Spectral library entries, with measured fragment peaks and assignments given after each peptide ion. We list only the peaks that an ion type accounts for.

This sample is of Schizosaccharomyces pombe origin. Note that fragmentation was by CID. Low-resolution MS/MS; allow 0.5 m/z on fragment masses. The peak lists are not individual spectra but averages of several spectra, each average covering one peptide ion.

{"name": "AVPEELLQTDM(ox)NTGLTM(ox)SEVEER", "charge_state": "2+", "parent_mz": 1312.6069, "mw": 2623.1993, "ms2": [[1218.80,1.00,"y21-H2O(2+)"],[996.40,0.87,"y8"],[1166.50,0.68,"y10"],[1744.80,0.59,"y15"],[1643.60,0.37,"y14"],[1528.50,0.34,"y13"],[1267.60,0.32,"y11"],[748.40,0.32,"y6"],[1628.70,0.31,"b15"],[1745.80,0.27,"y15 iso1"],[1872.70,0.27,"y16"],[895.50,0.27,"y7"],[1458.60,0.26,"b13"],[1855.80,0.24,"y16-NH3"],[1167.60,0.23,"y10 iso1"],[1381.60,0.21,"y12"],[1610.70,0.21,"b15-H2O"],[997.40,0.21,"y8 iso1"],[752.40,0.19,"b7"],[1644.70,0.18,"y14 iso1"],[880.50,0.18,"b8"],[1985.80,0.18,"y17"],[1109.50,0.17,"y9"],[433.30,0.16,"y3"],[1529.60,0.16,"y13 iso1"],[1440.70,0.15,"b13-H2O"],[1873.80,0.15,"y16 iso1"],[1876.90,0.15,"b17"],[1854.80,0.15,"y16-H2O"],[1096.50,0.14,"b10"],[1243.50,0.14,"b11"],[981.50,0.13,"b9"],[1459.60,0.13,"b13 iso1"],[532.30,0.13,"y4"],[1856.80,0.13,"y16-NH3 iso1"],[1268.60,0.13,"y11 iso1"],[1357.60,0.13,"b12"],[1986.90,0.12,"y17 iso1"],[1729.70,0.12,"b16"],[1858.90,0.11,"b17-H2O"],[1727.60,0.11,"y15-NH3"],[1860.00,0.11,"b17-H2O iso1"],[1441.80,0.11,"b13-H2O iso1"],[1382.70,0.11,"y12 iso1"],[639.50,0.10,"b6"],[1711.80,0.10,"b16-H2O"]]}
P(correct): 0.99

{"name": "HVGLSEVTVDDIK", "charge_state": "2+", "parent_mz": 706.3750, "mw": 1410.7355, "ms2": [[1175.30,1.00,"y11"],[1176.40,0.53,"y11 iso1"],[1152.20,0.44,"b11"],[237.10,0.27,"b2"],[1153.30,0.27,"b11 iso1"],[1005.30,0.26,"y9"],[1265.20,0.14,"b12"],[1037.40,0.12,"b10"],[789.40,0.10,"y7"],[1274.50,0.10,"y12"],[690.20,0.10,"y6"],[1006.40,0.09,"y9 iso1"],[260.20,0.09,"y2"],[407.20,0.09,"b4"],[1118.30,0.07,"y10"],[922.30,0.07,"b9"],[722.40,0.07,"b7"],[918.30,0.07,"y8"],[1275.50,0.05,"y12 iso1"],[623.20,0.05,"b6"],[1134.40,0.05,"b11-H2O"],[375.20,0.05,"y3"],[1038.40,0.05,"b10 iso1"],[1119.30,0.04,"y10 iso1"],[823.30,0.04,"b8"],[1157.30,0.04,"y11-H2O"],[923.30,0.03,"b9 iso1"],[790.40,0.03,"y7 iso1"],[494.20,0.03,"b5"],[904.50,0.02,"b9-H2O"],[691.20,0.02,"y6 iso1"],[379.20,0.02,"a4"]]}
P(correct): 0.99

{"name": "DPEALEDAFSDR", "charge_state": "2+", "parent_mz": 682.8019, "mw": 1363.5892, "ms2": [[839.40,1.00,"y7"],[674.00,0.85,"precursor-H2O(2+)"],[952.40,0.77,"y8"],[710.30,0.58,"y6"],[526.30,0.48,"b5"],[524.30,0.44,"y4"],[988.40,0.43,"b9"],[377.20,0.33,"y3"],[1023.50,0.33,"y9"],[595.30,0.30,"y5"],[841.40,0.29,"b8"],[413.30,0.27,"b4"],[770.40,0.19,"b7"],[840.40,0.18,"y7 iso1"],[821.40,0.17,"y7-H2O"],[625.40,0.17,"y11(2+)"],[953.40,0.15,"y8 iso1"],[842.50,0.15,"b8 iso1"],[1075.40,0.15,"b10"],[342.20,0.13,"b3"],[989.50,0.11,"b9 iso1"],[711.30,0.10,"y6 iso1"],[324.20,0.09,"b3-H2O"],[498.30,0.09,"a5"],[395.20,0.09,"b4-H2O"]]}
P(correct): 0.99